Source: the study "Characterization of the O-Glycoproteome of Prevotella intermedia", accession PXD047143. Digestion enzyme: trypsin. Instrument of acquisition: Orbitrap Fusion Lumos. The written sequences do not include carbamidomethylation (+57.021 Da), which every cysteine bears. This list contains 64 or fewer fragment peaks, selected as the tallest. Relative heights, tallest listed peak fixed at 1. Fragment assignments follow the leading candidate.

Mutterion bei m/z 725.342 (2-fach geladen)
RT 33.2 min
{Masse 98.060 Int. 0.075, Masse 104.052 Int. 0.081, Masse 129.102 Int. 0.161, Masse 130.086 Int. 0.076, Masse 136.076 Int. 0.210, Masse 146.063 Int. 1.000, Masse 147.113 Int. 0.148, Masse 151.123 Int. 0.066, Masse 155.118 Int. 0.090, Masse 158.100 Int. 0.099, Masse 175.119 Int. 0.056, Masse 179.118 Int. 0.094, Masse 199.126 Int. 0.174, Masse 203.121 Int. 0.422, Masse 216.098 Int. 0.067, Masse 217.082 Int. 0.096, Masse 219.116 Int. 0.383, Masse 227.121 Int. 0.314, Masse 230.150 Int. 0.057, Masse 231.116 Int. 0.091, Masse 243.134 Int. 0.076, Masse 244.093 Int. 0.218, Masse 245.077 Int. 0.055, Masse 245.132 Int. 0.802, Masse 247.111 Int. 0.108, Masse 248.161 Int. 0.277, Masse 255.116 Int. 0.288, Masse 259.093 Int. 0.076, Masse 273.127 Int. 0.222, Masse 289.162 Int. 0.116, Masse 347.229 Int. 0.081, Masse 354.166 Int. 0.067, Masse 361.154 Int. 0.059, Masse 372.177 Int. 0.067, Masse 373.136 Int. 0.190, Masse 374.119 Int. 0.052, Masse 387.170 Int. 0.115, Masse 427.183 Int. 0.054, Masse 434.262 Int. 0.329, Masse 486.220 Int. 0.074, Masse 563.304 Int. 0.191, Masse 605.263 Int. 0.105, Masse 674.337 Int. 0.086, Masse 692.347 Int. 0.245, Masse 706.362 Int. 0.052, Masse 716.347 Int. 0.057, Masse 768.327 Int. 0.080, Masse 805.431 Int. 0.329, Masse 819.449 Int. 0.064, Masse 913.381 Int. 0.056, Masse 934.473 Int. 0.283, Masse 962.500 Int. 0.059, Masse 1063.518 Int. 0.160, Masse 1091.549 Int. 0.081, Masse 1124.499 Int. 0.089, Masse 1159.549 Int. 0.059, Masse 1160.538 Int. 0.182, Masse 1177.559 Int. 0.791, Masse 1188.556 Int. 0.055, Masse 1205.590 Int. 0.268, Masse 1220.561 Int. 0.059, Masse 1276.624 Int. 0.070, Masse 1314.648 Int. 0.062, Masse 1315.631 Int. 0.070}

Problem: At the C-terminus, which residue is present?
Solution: K (lysine).

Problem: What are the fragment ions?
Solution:
m/z 147.113: y1 +K
m/z 248.161: y2 +T
m/z 347.229: y3 +V
m/z 434.262: y4 +S
m/z 563.304: y5 +E
m/z 692.347: y6 +E
m/z 805.431: y7 +L
m/z 934.473: y8 +E
m/z 1063.518: y9 +E
m/z 1177.559: y10 +N
m/z 1276.624: y11 +V
m/z 273.127: b2 +(+26.02)-M(+15.99)V
m/z 387.170: b3 +N
m/z 129.102: y1-H2O
m/z 130.086: y1-NH3
m/z 230.150: y2-H2O
m/z 674.337: y6-H2O
m/z 1159.549: y10-H2O
m/z 1160.538: y10-NH3
m/z 255.116: b2-H2O
m/z 146.063: a1
m/z 245.132: a2
m/z 216.098: internal-NE-CO
m/z 217.082: internal-ES
m/z 243.134: internal-EL
m/z 244.093: internal-NE
m/z 259.093: internal-EE
m/z 354.166: internal-EEL-H2O
m/z 372.177: internal-EEL
m/z 373.136: internal-NEE
m/z 486.220: internal-NEEL
m/z 104.052: immonium M

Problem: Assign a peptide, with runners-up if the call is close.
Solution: (+26.02)-M(+15.99)VNEELEESVTK
How sure: fairly high, 85%
Alternative assignments: another sequence or form (very low, 15%)

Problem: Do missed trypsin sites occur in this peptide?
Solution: Count: 0.

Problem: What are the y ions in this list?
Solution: y1, y2, y3, y4, y5, y6, y7, y8, y9, y10 and y11.

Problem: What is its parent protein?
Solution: Copper resistance protein NlpE (CTI18_00645, A0A2G8I944), residues 130 to 141 (other genes whose proteins hold it: 5).

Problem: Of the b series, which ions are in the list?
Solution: b2 and b3.